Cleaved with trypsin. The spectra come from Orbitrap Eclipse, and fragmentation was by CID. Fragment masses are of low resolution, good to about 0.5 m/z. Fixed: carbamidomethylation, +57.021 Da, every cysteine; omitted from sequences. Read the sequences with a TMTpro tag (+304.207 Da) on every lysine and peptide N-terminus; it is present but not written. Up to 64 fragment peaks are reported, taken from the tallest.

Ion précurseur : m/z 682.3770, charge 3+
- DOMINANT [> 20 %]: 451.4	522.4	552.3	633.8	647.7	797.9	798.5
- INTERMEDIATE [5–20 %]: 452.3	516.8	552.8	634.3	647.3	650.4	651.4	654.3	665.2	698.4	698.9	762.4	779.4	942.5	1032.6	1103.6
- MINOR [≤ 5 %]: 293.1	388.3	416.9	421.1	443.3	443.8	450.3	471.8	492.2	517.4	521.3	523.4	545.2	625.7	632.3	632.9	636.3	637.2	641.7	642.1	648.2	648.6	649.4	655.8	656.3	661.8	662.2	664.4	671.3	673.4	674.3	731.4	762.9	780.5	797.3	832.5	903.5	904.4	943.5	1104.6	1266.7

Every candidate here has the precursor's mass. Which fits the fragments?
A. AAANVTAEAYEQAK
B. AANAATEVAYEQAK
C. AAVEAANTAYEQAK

Best fit: A
b and y ions that find a matching peak: 13 for A, 10 for B and 9 for C.

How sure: 0.99
Interpreted peaks:
797.9	b13(2+)
451.4	y1
552.3	b9(2+)
522.4	y2
633.8	b10(2+)
650.4	y3
516.8	b8(2+)
698.4	b11(2+) or y10-18(2+)
1103.6	b9
779.4	y4
942.5	y5
1032.6	b8
651.4	y3+i
832.5	b6
903.5	b7
731.4	b5
443.3	b7-18(2+)
780.5	y4+i
1104.6	b9+i
632.3	b4
1266.7	b10
523.4	y2+i
471.8	y5(2+)
943.5	y5+i
904.4	b7+i